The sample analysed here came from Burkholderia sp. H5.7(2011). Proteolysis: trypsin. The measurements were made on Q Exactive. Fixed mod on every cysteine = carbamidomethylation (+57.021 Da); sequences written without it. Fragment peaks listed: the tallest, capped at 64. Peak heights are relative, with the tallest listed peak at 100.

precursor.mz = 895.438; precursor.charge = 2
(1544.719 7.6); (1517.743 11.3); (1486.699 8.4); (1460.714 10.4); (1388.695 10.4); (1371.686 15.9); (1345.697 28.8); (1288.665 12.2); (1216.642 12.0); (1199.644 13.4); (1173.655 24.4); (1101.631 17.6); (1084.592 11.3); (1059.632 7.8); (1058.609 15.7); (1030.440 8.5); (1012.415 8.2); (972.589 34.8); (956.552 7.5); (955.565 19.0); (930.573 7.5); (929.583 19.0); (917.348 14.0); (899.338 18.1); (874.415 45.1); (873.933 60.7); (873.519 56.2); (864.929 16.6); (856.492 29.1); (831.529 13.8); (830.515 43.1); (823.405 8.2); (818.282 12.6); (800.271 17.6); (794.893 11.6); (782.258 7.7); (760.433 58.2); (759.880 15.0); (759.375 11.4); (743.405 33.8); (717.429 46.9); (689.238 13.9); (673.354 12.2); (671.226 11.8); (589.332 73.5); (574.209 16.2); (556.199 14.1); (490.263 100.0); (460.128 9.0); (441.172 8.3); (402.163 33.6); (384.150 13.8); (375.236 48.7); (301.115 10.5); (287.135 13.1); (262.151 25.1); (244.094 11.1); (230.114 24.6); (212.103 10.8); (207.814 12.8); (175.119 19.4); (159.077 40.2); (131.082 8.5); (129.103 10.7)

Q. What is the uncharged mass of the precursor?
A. That works out to 1788.861 Da: (m/z − 1.00728) × 2.

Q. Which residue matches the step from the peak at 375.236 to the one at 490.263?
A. Peak-to-peak difference 115.027; matches aspartate (D), residue mass 115.027.

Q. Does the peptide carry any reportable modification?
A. Yes, the peptide bears carbamylation on K12.

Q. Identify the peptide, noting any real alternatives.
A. TGAGDGDDEVIK[Carbamyl]VDLSR
Probability correct: 0.90
Not ruled out: none in contention

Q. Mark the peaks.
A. 131.082 [a2], 159.077 [b2], 175.119 [y1], 212.103 [b3-H2O], 230.114 [b3], 244.094 [internal-AGD], 262.151 [y2], 287.135 [b4], 301.115 [internal-GAGD], 375.236 [y3], 384.150 [b5-H2O], 402.163 [b5], 441.172 [b6-H2O], 490.263 [y4], 556.199 [b7-H2O], 574.209 [b7], 589.332 [y5], 671.226 [b8-H2O], 689.238 [b8], 743.405 [y6-NH3], 760.433 [y6], 800.271 [b9-H2O], 818.282 [b9], 856.492 [y7-NH3], 873.519 [y7], 899.338 [b10-H2O], 917.348 [b10], 955.565 [y8-NH3], 972.589 [y8], 1012.415 [b11-H2O], 1030.440 [b11], 1084.592 [y9-NH3], 1101.631 [y9], 1371.686 [y12-NH3], 1388.695 [y12], 1486.699 [y13-NH3]

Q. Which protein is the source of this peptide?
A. Chemical-damaging agent resistance protein C (WT26_20700, A0A1B4PX01, Burkholderia cepacia), residues 81 to 97; the same sequence is also encoded elsewhere (other genes: 4).

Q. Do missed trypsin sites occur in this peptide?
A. Missed cleavages: none.

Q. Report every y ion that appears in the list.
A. y1, y2, y3, y4, y5, y6, y7, y8, y9 and y12.